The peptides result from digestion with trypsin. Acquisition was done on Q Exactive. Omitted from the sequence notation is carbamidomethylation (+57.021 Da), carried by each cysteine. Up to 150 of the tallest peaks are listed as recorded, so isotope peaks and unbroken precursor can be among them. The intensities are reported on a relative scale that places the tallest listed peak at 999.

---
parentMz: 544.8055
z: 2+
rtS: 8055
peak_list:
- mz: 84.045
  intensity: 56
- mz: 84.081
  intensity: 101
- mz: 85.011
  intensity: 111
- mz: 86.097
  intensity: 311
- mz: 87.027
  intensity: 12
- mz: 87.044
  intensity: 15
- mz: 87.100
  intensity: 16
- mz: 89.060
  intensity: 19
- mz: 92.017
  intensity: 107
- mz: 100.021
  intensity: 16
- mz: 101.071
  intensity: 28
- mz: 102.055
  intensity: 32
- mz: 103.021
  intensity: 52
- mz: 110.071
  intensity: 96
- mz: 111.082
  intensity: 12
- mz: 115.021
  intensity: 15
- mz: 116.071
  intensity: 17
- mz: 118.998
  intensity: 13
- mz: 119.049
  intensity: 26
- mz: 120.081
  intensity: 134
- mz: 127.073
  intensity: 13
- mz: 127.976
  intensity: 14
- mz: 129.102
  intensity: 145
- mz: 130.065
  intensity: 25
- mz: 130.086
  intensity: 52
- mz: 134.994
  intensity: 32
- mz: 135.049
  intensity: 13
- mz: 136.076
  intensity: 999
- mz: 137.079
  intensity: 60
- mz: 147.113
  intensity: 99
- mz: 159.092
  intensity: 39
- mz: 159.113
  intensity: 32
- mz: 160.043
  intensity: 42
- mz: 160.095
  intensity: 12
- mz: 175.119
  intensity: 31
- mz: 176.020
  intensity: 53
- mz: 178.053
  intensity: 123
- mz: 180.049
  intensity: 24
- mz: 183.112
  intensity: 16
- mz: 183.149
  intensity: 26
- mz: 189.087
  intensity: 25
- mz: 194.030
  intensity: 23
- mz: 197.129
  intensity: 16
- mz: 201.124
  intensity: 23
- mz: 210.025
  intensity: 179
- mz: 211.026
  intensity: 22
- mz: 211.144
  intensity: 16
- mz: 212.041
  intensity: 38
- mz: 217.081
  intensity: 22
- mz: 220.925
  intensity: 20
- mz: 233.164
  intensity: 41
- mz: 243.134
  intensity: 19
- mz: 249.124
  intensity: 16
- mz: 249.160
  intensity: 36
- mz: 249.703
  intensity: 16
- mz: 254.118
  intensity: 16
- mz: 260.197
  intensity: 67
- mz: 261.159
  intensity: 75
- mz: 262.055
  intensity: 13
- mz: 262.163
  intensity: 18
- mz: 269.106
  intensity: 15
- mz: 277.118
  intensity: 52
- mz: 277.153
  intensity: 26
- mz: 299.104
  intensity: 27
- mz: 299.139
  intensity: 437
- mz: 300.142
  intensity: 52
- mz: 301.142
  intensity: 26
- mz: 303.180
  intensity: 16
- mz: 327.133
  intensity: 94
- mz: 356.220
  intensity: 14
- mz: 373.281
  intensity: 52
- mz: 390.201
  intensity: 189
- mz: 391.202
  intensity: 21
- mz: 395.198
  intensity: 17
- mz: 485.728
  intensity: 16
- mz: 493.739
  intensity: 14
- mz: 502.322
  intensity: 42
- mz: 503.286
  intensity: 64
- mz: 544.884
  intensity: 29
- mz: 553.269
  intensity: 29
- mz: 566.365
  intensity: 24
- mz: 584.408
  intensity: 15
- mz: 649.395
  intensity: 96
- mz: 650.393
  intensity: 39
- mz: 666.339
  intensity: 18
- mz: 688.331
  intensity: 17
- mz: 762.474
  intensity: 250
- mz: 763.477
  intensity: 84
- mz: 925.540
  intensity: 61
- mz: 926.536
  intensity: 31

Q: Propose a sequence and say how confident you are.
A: YYLFELLK, high

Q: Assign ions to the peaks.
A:
  84.05 Imm-E-H2O
  84.08 Imm-K-NH3
  86.10 Imm-L/I
  87.10 Imm-L/I isotope
  102.06 Imm-E
  120.08 Imm-F
  129.10 y1-H2O
  130.09 y1-NH3
  136.08 Imm-Y
  137.08 Imm-Y isotope
  147.11 y1
  233.16 internal LF-CO
  243.13 internal EL
  249.12 internal FE-CO
  249.16 internal YL-CO
  260.20 y2
  261.16 internal LF
  262.16 internal LF isotope
  277.12 internal FE
  277.15 internal YL
  299.14 a2
  300.14 a2 isotope
  327.13 b2
  356.22 internal ELL
  373.28 y3
  390.20 internal LFE
  391.20 internal LFE isotope
  502.32 y4
  503.29 internal LFEL
  553.27 internal YLFE
  649.40 y5
  650.39 y5 isotope
  762.47 y6
  763.48 y6 isotope
  925.54 y7
  926.54 y7 isotope